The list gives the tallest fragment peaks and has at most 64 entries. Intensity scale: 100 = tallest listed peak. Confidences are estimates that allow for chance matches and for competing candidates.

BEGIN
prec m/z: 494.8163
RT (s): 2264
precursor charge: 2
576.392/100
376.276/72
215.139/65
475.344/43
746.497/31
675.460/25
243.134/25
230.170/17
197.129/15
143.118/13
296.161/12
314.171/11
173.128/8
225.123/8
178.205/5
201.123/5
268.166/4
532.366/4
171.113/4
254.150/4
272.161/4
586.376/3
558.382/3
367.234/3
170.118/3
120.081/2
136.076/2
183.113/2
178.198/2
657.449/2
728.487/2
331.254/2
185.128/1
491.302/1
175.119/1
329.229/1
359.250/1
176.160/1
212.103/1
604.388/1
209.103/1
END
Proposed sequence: EIAVTVK(+229.16) (near certain, 99%)
PTMs: a TMT 6/10/11-plex tag on K7; Protein match: T-complex protein 1 subunit eta (Cct7, P80313); Position in protein: 138-144; Taxon: Mus musculus; Neutral mass: 987.618 Da; Residues whose order the peaks leave open: E1-I2
Matched peaks: {"143.118": "internal AV-CO", "171.113": "internal AV", "173.128": "internal VT-CO", "183.113": "internal VT-H2O", "185.128": "internal IA", "201.123": "internal VT", "215.139": "a2", "225.123": "b2-H2O", "230.170": "tag ion", "243.134": "b2", "254.150": "internal AVT-H2O", "272.161": "internal AVT", "296.161": "b3-H2O", "314.171": "b3", "329.229": "y4-H2O²⁺", "359.250": "y1-NH3", "376.276": "y1", "475.344": "y2", "558.382": "y3-H2O", "576.392": "y3", "657.449": "y4-H2O", "675.460": "y4", "728.487": "y5-H2O", "746.497": "y5"}

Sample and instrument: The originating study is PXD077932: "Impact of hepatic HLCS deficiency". Sample organism: Mus musculus. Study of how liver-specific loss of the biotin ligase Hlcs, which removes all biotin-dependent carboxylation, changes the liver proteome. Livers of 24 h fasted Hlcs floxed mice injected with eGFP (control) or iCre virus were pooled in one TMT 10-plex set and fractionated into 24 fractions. Experimental condition: run type: fraction series; material: liver; genotype: Hlcs floxed; time: 24 h fasted; tmt mix: eGFP-injected control and iCre-injected Hlcs liver knockout; fraction: 19. Protease for the digest: trypsin. Fragment spectra were generated by HCD and measured on Orbitrap Fusion Lumos.